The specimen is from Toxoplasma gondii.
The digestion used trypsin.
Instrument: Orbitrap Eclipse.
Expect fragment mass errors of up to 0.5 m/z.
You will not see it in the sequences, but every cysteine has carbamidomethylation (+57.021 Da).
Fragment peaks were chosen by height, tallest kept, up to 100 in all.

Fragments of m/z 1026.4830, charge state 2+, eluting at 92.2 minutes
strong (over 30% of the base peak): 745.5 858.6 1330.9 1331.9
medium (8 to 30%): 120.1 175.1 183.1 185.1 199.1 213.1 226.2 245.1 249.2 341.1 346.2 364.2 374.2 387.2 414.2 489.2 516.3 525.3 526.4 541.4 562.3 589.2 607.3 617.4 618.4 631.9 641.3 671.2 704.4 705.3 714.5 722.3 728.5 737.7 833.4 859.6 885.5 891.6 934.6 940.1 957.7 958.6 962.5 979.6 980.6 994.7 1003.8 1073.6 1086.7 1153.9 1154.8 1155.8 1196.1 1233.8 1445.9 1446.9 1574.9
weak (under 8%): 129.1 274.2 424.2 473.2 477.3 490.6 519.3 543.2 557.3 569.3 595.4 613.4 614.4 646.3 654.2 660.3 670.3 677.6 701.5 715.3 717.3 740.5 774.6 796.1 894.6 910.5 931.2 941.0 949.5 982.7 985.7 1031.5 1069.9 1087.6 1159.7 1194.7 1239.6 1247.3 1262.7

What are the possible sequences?
M[Oxidation]TDNEDPFEVLQTEIVR
Confidence: 0.99

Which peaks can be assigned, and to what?
175.1: y1, 249.2: b2, 274.2: y2, 346.2: b3-H2O, 364.2: b3, 387.2: y3, 516.3: y4, 589.2: b5-H2O, 607.3: b5, 617.4: y5, 618.4: y5 13C, 705.3: b6-NH3, 722.3: b6, 728.5: y6-NH3, 745.5: y6, 858.6: y7, 859.6: y7 13C, 949.5: b8-NH3, 957.7: y8, 958.6: y8 13C, 1086.7: y9, 1087.6: y9 13C, 1194.7: b10, 1233.8: y10, 1330.9: y11, 1331.9: y11 13C, 1445.9: y12, 1446.9: y12 13C, 1574.9: y13